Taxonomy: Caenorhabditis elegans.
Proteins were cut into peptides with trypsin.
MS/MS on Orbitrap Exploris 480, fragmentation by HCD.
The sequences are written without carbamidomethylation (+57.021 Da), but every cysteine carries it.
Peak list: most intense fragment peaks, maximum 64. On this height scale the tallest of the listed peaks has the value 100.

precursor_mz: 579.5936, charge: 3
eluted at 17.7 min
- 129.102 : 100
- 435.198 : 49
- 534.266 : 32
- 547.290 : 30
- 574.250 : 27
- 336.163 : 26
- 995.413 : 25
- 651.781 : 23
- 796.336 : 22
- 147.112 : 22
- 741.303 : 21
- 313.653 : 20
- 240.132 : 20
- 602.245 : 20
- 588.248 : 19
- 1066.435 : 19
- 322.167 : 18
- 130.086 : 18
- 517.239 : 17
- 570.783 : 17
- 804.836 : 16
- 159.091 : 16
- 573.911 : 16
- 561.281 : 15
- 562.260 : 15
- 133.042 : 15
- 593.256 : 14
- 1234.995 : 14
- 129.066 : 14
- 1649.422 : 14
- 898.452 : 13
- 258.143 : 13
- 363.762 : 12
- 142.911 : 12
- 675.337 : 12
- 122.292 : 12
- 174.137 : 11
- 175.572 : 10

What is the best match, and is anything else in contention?
* KQNYHADCWVCQK - 0.99

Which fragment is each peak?
129.102 (y1-H2O); 130.086 (y1-NH3); 133.042 (C(cam) immonium); 147.112 (y1); 159.091 (W immonium); 240.132 (b2-NH3); 258.143 (y2-NH3); 336.163 (b5^2); 435.198 (y3); 517.239 (b4-NH3); 534.266 (b4); 573.911 (precursor-NH3^3); 574.250 (precursor-NH3^3 iso1); 593.256 (b9-H2O^2); 602.245 (b9^2); 651.781 (b10^2); 804.836 (y12^2); 995.413 (y7); 1066.435 (y8)

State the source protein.
Zinc finger protein ztf-7 (ztf-7, Q20448), residues 497 to 509.